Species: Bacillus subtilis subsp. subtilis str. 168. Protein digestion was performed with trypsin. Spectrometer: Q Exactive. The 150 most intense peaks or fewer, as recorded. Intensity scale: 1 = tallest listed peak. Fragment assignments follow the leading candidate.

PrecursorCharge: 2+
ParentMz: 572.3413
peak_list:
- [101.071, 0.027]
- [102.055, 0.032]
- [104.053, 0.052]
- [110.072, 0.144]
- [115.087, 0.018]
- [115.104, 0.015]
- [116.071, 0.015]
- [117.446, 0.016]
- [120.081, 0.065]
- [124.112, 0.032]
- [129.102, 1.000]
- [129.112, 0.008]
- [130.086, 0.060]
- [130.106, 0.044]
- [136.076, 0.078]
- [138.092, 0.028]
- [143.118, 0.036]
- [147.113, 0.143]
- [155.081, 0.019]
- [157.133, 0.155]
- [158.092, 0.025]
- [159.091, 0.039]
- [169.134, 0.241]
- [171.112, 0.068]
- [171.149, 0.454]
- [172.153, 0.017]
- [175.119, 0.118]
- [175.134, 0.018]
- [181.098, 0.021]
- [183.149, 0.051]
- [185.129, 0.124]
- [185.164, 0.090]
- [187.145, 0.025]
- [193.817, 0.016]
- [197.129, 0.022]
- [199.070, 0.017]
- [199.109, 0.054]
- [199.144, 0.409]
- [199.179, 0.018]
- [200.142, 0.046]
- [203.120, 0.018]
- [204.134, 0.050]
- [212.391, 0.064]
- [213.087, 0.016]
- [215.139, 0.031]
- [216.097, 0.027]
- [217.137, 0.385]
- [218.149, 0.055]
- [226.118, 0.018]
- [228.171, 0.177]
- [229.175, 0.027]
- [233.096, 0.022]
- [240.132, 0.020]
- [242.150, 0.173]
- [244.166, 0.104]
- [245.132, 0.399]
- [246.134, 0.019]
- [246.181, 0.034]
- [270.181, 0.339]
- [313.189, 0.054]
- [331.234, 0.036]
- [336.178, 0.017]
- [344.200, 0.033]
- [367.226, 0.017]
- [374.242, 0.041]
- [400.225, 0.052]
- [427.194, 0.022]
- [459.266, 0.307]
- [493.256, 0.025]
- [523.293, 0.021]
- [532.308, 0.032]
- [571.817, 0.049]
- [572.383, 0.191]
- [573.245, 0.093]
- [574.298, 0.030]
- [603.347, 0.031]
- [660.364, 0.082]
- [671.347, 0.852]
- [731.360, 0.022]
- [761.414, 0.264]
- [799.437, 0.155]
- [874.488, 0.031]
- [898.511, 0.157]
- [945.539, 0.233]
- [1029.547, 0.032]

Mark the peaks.
mz,ion
147.11,y1 +K
204.13,y2 +G
374.24,y4 +GL
532.31,y6 +AS
603.35,y7 +A
660.36,y8 +G
761.41,y9 +T
874.49,y10 +I
945.54,y11 +A
199.14,b2 +VV
270.18,b3 +A
129.10,y1-H2O
130.09,y1-NH3
171.15,a2
216.10,internal ASG
130.11,y1-H2O 13C
172.15,a2 13C

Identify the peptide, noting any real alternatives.
VVAITGAASGLGK (near certain, 99%)